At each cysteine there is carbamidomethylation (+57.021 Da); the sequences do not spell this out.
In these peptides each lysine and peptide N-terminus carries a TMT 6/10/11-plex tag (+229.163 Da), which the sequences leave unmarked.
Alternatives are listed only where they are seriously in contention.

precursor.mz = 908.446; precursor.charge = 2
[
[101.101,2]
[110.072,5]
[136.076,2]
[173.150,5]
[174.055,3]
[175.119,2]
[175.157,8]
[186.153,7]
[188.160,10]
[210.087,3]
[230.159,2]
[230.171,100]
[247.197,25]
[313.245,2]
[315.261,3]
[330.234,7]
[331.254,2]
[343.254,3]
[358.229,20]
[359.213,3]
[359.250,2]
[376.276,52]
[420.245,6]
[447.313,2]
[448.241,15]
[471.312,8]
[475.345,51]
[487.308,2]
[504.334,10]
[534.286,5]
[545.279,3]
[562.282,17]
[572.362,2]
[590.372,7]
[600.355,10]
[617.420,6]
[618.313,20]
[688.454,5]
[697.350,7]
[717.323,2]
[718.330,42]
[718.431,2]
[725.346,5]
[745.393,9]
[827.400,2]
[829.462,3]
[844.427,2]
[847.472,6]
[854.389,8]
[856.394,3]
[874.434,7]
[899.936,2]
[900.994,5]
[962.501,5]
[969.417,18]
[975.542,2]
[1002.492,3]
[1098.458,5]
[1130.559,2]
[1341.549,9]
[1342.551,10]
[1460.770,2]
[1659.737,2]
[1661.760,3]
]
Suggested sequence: W(+31.99)NYEDEQDVK
Certainty: probable
Mods: dioxidation on W1
Monoisotopic mass: 1814.8729 Da
Explained intensity: 57%
Protein match: Neutral alpha-glucosidase C (Ganc, Q8BVW0)
Position in protein: 354-363
Organism: Mus musculus
Observed mass: 1814.877 Da
Order taken from the database: none
Assigned peaks: 376.276 -> y1 +K, 475.345 -> y2 +V, 590.372 -> y3 +D, 718.431 -> y4 +Q, 847.472 -> y5 +E, 962.501 -> y6 +D, 448.241 -> b1 +W(+31.99), 562.282 -> b2 +N, 725.346 -> b3 +Y, 854.389 -> b4 +E, 969.417 -> b5 +D, 1098.458 -> b6 +E, 1341.549 -> b8 +QD, 359.250 -> y1-NH3, 572.362 -> y3-H2O, 829.462 -> y5-H2O, 420.245 -> a1, 534.286 -> a2, 697.350 -> a3, 899.936 -> precursor-NH3^2, 136.076 -> immonium Y, 230.171 -> intact tag, 1342.551 -> b8 M+1

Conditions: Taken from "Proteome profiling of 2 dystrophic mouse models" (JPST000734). Organism of origin: Mus musculus. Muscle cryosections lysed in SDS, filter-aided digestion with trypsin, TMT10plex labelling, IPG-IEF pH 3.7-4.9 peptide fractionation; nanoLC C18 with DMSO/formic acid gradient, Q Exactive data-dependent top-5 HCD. Sample details: strain: C57BL/6 background; material: tibialis anterior muscle; health: mixed: healthy and Duchenne muscular dystrophy models; multiplexed genotypes: wild type, mdx, mdx52 (3 mice each); fraction: IEF fraction 17. Digestion: trypsin. Spectra from Q Exactive, fragmentation method HCD.